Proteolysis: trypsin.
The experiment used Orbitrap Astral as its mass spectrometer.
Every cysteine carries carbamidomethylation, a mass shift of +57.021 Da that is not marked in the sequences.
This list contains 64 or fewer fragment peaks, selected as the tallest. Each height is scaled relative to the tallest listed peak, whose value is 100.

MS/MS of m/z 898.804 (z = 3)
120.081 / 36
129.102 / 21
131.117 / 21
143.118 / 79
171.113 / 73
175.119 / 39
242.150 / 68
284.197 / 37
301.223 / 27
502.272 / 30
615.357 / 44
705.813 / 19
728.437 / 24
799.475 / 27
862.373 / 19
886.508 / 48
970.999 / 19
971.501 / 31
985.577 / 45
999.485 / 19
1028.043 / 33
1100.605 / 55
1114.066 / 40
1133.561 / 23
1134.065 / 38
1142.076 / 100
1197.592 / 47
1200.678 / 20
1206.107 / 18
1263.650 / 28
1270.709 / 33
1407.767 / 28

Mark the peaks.
| m/z | ion |
|---|---|
| 175.119 | y1 +R |
| 502.272 | y4 +QQA |
| 615.357 | y5 +L |
| 728.437 | y6 +L |
| 799.475 | y7 +A |
| 886.508 | y8 +S |
| 985.577 | y9 +V |
| 1100.605 | y10 +D |
| 1270.709 | y12 +AV |
| 1407.767 | y13 +H |
| 970.999 | y17^2+ |
| 1142.076 | y21^2+ |
| 1206.107 | y22^2+ +Q |
| 171.113 | b2 +GL |
| 284.197 | b3 +L |
| 1133.561 | y21-NH3^2+ |
| 1197.592 | y22-NH3^2+ |
| 143.118 | a2 |
| 242.150 | LQ internal |
| 971.501 | y17^2+ 13C |
| 1134.065 | y21-NH3^2+ 13C |

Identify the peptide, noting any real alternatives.
1) GLLQGGDINQYQHAVDVSALLQQAR (prob. 0.99)